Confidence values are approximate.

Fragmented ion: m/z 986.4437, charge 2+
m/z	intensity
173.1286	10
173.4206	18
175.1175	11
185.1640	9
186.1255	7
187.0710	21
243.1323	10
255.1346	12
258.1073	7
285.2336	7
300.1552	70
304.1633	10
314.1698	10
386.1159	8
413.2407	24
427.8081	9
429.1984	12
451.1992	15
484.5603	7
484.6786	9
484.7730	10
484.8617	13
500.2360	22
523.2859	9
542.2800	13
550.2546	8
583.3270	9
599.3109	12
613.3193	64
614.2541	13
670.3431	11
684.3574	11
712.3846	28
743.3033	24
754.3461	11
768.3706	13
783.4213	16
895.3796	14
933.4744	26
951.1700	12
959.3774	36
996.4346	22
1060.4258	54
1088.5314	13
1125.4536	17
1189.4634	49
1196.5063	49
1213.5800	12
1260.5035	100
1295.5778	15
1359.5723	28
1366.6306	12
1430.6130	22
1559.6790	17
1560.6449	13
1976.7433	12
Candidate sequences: {"DALIEAVAETSEEYM(+15.99)ER": "99%"}
Mods: oxidation on M15; Monoisotopic mass: 1970.8779 Da; Precursor mass error: -2.6 ppm; Share of listed intensity explained: 65%; Bonds covered: 14 of 16; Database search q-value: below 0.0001; From protein: Putative translation elongation factor G (CLOSTASPAR_05682, C0D8T3); Measured neutral mass: 1970.873 Da
Peak annotations:
m/z 175.1175: y1
m/z 187.0710: b2
m/z 243.1323: int. IE
m/z 300.1552: b3
m/z 304.1633: y2
m/z 314.1698: int. IEA
m/z 413.2407: b4
m/z 451.1992: y3
m/z 542.2800: b5
m/z 613.3193: b6
m/z 614.2541: y4
m/z 712.3846: b7
m/z 743.3033: y5
m/z 783.4213: b8
m/z 895.3796: y7-CH4SO
m/z 959.3774: y7
m/z 1060.4258: y8
m/z 1189.4634: y9
m/z 1196.5063: y10-CH4SO
m/z 1260.5035: y10
m/z 1295.5778: y11-CH4SO
m/z 1359.5723: y11
m/z 1430.6130: y12
m/z 1559.6790: y13

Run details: The sample: material: cell lysate; treatment: vehicle (DMSO); time: 4 h. Enzyme used for proteolysis: trypsin. Instrument of acquisition: Orbitrap Fusion.